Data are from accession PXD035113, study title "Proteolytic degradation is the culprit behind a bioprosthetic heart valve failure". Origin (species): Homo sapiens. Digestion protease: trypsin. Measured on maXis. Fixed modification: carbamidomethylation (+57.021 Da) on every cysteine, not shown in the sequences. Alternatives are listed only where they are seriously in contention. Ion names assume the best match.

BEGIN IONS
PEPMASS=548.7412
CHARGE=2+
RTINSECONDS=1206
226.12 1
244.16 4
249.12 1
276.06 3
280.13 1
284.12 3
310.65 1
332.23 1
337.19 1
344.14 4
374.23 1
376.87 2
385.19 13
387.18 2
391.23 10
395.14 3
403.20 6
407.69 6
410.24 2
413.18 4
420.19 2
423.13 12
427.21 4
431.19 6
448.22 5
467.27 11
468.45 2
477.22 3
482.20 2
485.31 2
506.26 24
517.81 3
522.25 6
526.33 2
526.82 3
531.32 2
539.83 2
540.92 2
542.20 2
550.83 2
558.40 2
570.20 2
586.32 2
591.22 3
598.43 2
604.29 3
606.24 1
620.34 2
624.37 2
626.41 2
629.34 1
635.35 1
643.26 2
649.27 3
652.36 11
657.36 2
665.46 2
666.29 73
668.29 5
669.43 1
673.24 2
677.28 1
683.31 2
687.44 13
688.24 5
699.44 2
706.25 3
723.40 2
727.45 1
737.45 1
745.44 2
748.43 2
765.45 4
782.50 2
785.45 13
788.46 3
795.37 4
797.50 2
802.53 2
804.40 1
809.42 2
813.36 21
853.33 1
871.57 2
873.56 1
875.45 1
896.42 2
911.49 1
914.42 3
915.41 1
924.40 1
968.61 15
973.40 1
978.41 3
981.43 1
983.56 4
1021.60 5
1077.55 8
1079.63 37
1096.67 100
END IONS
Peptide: unknown